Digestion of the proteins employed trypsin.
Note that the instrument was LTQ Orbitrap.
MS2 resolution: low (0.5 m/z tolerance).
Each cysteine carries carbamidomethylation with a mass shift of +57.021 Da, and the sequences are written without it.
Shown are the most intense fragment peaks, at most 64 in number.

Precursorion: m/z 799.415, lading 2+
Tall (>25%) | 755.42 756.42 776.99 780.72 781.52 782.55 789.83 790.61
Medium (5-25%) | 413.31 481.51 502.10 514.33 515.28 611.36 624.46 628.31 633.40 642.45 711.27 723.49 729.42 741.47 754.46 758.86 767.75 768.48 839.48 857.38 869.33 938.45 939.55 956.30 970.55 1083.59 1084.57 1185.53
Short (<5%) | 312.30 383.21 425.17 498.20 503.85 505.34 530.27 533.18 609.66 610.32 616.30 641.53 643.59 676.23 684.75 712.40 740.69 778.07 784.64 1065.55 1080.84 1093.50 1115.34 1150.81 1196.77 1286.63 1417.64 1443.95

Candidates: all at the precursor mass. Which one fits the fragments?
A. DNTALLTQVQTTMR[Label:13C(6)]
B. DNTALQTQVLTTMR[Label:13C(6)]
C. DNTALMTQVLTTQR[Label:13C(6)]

(A)
Count of matched b and y ions: 17 for A, 13 for B and 8 for C.

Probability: 99%
Assignments: 312.30 (y2), 413.31 (y3), 498.20 (b5-NH3), 514.33 (y4), 610.32 (b6-H2O), 611.36 (b6-NH3), 624.46 (y5-H2O), 628.31 (b6), 642.45 (y5), 643.59 (y5 13C), 711.27 (b7-H2O), 723.49 (y6-H2O), 729.42 (b7), 741.47 (y6), 790.61 (parent-H2O²⁺), 839.48 (b8-H2O), 857.38 (b8), 869.33 (y7), 938.45 (b9-H2O), 956.30 (b9), 970.55 (y8), 1065.55 (y9-H2O), 1083.59 (y9), 1185.53 (b11), 1196.77 (y10), 1286.63 (b12), 1417.64 (b13)